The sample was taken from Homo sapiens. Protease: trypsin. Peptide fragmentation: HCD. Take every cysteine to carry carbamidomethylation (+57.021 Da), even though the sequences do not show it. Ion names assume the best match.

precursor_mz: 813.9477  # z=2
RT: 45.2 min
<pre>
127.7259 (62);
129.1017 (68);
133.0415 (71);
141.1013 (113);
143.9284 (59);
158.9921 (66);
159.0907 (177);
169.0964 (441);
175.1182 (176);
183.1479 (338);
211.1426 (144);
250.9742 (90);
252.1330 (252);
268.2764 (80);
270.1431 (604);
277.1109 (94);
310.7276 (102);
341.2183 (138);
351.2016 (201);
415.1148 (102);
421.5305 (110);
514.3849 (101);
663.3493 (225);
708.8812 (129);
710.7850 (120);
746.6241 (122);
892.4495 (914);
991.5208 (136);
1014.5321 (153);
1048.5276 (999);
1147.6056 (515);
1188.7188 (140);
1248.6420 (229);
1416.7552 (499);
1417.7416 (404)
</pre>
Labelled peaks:
mz,ion
175.12,y1
663.35,y5
892.45,y7
991.52,y8
1048.53,y9
1147.61,y10
1248.64,y11
1416.76,y13
708.88,y13 2+
211.14,b2
183.15,a2
141.10,internal-PA-CO
169.10,internal-PA
252.13,internal-PAT-H2O
270.14,internal-PAT
Top candidate: PLPATVGVTQPYLDR
Confidence: confident, 99%
Other candidates: none found
Mods: none | Elemental formula: C74H119N19O22 | Monoisotopic mass: 1625.8777 Da | Error: +1.9 ppm | Share of listed intensity explained: 70% | Bonds covered: 8 of 14 | Source protein: Cartilage intermediate layer protein 2 (CILP2, Q8IUL8) | Protein positions: 827-841 | Observed mass: 1625.881 Da | Order not fixed by the main ion series: P1-L2, P3-A4, T9-Q10, P11-D14